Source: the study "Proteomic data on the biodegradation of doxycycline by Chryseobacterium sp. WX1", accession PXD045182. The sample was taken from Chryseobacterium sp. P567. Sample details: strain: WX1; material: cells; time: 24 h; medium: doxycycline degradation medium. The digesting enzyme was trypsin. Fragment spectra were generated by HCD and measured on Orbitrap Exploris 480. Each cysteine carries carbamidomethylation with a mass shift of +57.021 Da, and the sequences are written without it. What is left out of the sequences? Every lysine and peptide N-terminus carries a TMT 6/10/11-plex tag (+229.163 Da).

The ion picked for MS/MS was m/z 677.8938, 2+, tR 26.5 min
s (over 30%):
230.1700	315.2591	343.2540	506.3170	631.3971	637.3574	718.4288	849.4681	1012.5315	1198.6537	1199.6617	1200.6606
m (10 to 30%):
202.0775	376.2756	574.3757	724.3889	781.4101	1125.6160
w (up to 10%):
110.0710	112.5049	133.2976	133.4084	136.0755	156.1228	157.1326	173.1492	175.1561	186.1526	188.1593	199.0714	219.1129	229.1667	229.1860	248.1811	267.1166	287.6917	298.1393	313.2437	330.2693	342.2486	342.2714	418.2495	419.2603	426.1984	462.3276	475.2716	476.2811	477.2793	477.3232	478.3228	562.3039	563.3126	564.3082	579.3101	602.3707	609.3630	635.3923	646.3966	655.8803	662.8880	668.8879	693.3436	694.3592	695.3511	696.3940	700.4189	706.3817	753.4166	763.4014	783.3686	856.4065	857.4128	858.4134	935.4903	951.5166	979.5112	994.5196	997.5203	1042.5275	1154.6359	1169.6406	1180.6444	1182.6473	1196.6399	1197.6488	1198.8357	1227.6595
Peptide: IYMSGPTK - secure, 99%
Modifications: only the fixed ones
Formula: C56[13C]8H105N11[15N]2O16S
Theoretical neutral mass: 1353.7732 Da
Precursor mass error: -0.1 ppm
Intensity explained: 64%
Bond coverage: 7 of 7
Protein: MBL fold metallo-hydrolase (EU348_21865, A0A411DTL2)
Observed mass: 1353.773 Da
Residues the ladder does not order: none
Peak assignments: {"tag ion": 230.1700, "y7": 1012.5315, "b1": 343.2540, "y5": 718.4288, "b2": 506.3170, "a1": 315.2591, "y4": 631.3971, "y6": 849.4681, "b3": 637.3574, "y3": 574.3757, "y1": 376.2756, "b4": 724.3889, "b5": 781.4101, "prec-H2O^2": 668.8879, "a2": 478.3228, "a3": 609.3630, "b7": 979.5112, "y2": 477.3232, "a4": 696.3940, "immonium Y": 136.0755, "a7": 951.5166, "y7-H2O": 994.5196, "y5-H2O": 700.4189, "b5-H2O": 763.4014, "a5": 753.4166, "b4-H2O": 706.3817}